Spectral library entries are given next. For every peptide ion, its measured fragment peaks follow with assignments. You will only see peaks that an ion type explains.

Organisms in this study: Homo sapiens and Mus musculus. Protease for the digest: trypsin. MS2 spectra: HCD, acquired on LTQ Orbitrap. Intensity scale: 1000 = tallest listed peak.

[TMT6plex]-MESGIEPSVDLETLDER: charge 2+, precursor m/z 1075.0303
```
x=158.09 y=58 = y1-NH3
x=175.12 y=347 = y1
x=185.09 y=45 = int. PS
x=229.12 y=43 = int. DL
x=230.17 y=487 = cleaved tag
x=243.13 y=39 = int. IE
x=245.08 y=35 = int. DE
x=286.15 y=52 = y2-H2O
x=287.13 y=73 = y2-NH3
x=304.16 y=1000 = y2
x=333.22 y=156 = a1
x=361.21 y=186 = b1
x=399.19 y=182 = int. PSVD
x=402.16 y=50 = y3-NH3
x=419.19 y=43 = y3
x=462.26 y=112 = a2
x=490.25 y=243 = b2
x=549.29 y=51 = a3
x=577.29 y=131 = b3
x=606.31 y=43 = a4
x=616.30 y=43 = b4-H2O
x=633.32 y=114 = y5
x=634.31 y=369 = b4
x=719.40 y=177 = a5
x=747.39 y=233 = b5
x=848.44 y=66 = a6
x=858.43 y=47 = b6-H2O
x=875.45 y=262 = y7
x=876.44 y=458 = b6
x=1060.52 y=38 = b8
x=1273.63 y=121 = y11
x=1274.62 y=229 = b10
```
Certainty: very strong

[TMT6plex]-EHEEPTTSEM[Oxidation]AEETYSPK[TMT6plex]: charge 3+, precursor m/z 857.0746
```
x=110.07 y=115 = imm. H
x=136.08 y=77 = imm. Y
x=219.08 y=72 = int. M[Oxidation]A
x=230.17 y=437 = cleaved tag
x=277.08 y=62 = int. EM[Oxidation]
x=313.16 y=66 = b3 2+
x=359.21 y=203 = b1
x=376.28 y=392 = y1
x=377.68 y=152 = b4 2+
x=426.21 y=138 = b5 2+
x=467.73 y=108 = b6-H2O 2+
x=468.28 y=97 = a2
x=473.33 y=1000 = y2
x=496.27 y=280 = b2
x=518.25 y=68 = b7-H2O 2+
x=560.36 y=340 = y3
x=561.77 y=76 = b8-H2O 2+
x=597.32 y=104 = a3
x=625.31 y=403 = b3
x=626.28 y=61 = b9-H2O 2+
x=626.79 y=82 = b9-H2O 2+ isotope
x=723.42 y=164 = y4
x=726.36 y=193 = a4
x=754.36 y=965 = b4
x=824.47 y=123 = y5
x=952.45 y=88 = b6
x=953.51 y=68 = y6
x=1035.49 y=63 = b7-H2O
```
Certainty: strong

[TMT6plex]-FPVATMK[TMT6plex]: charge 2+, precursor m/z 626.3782
```
x=120.08 y=23 = imm. F
x=169.13 y=86 = int. PV-CO
x=197.13 y=67 = int. PV
x=230.17 y=1000 = cleaved tag
x=268.16 y=49 = int. PVA
x=349.24 y=333 = a1
x=369.21 y=35 = int. PVAT
x=376.28 y=233 = y1
x=377.24 y=373 = b1
x=474.29 y=42 = b2
x=507.32 y=128 = y2
x=545.36 y=39 = a3
x=573.36 y=71 = b3
x=608.36 y=163 = y3
x=644.40 y=73 = b4
x=661.39 y=21 = y4-H2O
x=679.40 y=226 = y4
x=745.44 y=50 = b5
x=778.47 y=73 = y5
x=857.51 y=30 = y6-H2O
x=875.52 y=551 = y6
```
Certainty: very strong

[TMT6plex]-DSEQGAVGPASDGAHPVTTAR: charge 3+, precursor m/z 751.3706
```
x=110.07 y=353 = imm. H
x=155.08 y=121 = int. GP
x=158.09 y=63 = y1-NH3
x=169.13 y=63 = int. PV-CO
x=175.12 y=264 = y1
x=197.13 y=60 = int. PV
x=226.12 y=63 = int. GPA
x=230.17 y=141 = cleaved tag
x=345.20 y=158 = b1
x=382.21 y=59 = y7-H2O 2+
x=432.23 y=97 = b2
x=448.25 y=100 = y4
x=533.28 y=88 = a3
x=547.32 y=77 = y5
x=561.27 y=305 = b3
x=627.34 y=81 = y6-NH3
x=644.37 y=1000 = y6
x=661.34 y=69 = a4
x=689.33 y=255 = b4
x=746.35 y=842 = b5
x=781.43 y=161 = y7
x=789.39 y=426 = a6
x=817.39 y=895 = b6
x=888.46 y=121 = a7
x=909.49 y=317 = y9
x=916.46 y=288 = b7
x=973.48 y=324 = b8
x=1024.51 y=115 = y10
x=1111.55 y=168 = y11
x=1182.58 y=76 = y12
x=1279.63 y=98 = y13
x=1336.65 y=154 = y14
```
Certainty: very strong